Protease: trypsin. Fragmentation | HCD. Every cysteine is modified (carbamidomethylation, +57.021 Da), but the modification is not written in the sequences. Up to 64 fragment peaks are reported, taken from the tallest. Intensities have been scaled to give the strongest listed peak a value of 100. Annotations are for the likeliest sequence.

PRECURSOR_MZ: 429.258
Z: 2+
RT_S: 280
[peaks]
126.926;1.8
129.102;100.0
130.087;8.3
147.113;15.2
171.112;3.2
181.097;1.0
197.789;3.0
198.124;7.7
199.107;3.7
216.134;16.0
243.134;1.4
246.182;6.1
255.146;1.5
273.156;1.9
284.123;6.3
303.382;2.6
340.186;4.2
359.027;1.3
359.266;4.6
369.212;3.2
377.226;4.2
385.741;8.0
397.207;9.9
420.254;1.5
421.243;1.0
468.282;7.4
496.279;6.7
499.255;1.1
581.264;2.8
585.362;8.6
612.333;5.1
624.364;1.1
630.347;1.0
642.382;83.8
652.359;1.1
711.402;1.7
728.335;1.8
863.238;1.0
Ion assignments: y1 +K = 147.113, y2 +V = 246.182, y3 +L = 359.266, y5 +PE = 585.362, y6 +G = 642.382, y7 2+ +K = 385.741, b2 +SK = 216.134, b3 +G = 273.156, b5 +PE = 499.255, b6 +L = 612.333, b7 +V = 711.402, y1-H2O = 129.102, y1-NH3 = 130.087, y6-H2O = 624.364, y7-NH3 2+ = 377.226, b2-H2O = 198.124, b2-NH3 = 199.107, b3-H2O = 255.146, precursor-H2O 2+ = 420.254, internal EL = 243.134, internal GPE = 284.123, internal PEL = 340.186, internal GPEL = 397.207
Suggested sequence: SKGPELVK
Confidence in the match: confident, 99%
Alternative assignments: none close
Modifications: none; Calculated mass: 856.5018 Da; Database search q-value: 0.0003; Precursor neutral mass: 856.501 Da; Order taken from the database: P4-E5